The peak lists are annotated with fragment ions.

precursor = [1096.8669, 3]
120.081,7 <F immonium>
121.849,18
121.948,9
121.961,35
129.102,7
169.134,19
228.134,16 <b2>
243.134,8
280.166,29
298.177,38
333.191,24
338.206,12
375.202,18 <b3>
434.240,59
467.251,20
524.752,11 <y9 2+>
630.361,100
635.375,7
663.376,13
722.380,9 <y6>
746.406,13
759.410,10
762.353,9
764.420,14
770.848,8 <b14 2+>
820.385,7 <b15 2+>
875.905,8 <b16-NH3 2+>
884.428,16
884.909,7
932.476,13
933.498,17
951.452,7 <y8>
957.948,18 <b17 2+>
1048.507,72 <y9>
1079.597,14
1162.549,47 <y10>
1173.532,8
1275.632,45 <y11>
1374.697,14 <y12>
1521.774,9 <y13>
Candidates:
- INFTEGDTKFDTNGVQFVINPNDEFGLTR, probability 90%
Modifications: none
Matched intensity: 36%
Organism: Cellulophaga lytica

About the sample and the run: Organisms in this study: Cellulophaga lytica and Pseudosulfitobacter pseudonitzschiae. Recorded for this sample: material: cells from agar colonies; medium: RMAR agar (1.2% agar). The peptides come from proteins digested with trypsin. How were the spectra acquired? On Orbitrap Exploris 480, using HCD.